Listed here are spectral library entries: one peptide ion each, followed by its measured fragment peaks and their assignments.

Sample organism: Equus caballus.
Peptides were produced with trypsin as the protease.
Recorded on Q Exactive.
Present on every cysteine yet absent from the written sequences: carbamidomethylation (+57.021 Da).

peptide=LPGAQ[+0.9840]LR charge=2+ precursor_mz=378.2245
101.071 2 int. GA-28
102.055 6
110.071 7
112.087 6 R-17 immonium
115.087 29
116.071 6
120.081 5
129.066 4 int. GA
129.102 20
130.086 4
131.081 4
136.076 9
147.113 6
149.023 4
155.081 3 int. PG
158.092 9 y1-17
159.076 3
170.060 2
175.119 56 y1
183.149 9 a2
196.144 2
197.128 9
198.124 14
203.138 3
211.144 5 b2
214.155 4
226.118 49 int. PGA
243.134 4 int. Q[+0.9840]L
251.102 3
264.150 5
269.124 5
279.134 9
286.151 2
287.135 7
299.700 11
304.161 17
313.169 30 y6-17^2
321.682 100 y6^2
331.233 4
339.202 9 b4
388.197 2
400.218 3 y3-17
417.245 68 y3
448.967 3
468.244 4 b5
501.339 4
510.267 3
527.294 17
528.275 26 y5-17
545.304 96 y5
625.330 5 y6-17
642.356 75 y6
657.391 4
Chance of being right: 95%